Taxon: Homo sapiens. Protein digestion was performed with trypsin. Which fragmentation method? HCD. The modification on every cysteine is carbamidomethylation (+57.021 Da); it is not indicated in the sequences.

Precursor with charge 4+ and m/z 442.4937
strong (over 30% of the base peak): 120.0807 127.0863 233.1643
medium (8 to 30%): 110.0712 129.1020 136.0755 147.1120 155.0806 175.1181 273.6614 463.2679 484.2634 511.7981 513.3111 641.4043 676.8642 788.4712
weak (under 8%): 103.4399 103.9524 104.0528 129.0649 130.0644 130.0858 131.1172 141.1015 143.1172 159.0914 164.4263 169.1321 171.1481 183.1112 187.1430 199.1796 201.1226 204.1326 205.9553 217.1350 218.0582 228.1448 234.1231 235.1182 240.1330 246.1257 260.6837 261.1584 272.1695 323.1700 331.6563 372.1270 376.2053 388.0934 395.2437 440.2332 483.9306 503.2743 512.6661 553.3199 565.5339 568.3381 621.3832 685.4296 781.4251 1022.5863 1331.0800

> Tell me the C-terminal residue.
Arginine, symbol R.

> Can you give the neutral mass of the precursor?
The value is 1765.946 Da, the product of (m/z − 1.00728) and 4.

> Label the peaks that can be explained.
175.1181 y1
272.1695 y2
513.3111 y5
641.4043 y6
788.4712 y7
463.2679 y8++
1022.5863 y9
511.7981 y9++
568.3381 y10++
676.8642 y12++
483.9306 y13+++
261.1584 b2
503.2743 y9-NH3++
233.1643 a2
127.0863 int(GP-CO)
129.0649 int(AG)
155.0806 int(GP)
218.0582 int(GC)
235.1182 int(PH)
484.2634 int(HFKA)
110.0712 immonium H
120.0807 immonium F

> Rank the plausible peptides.
FIGPGCLPHFKAGLPR (99%)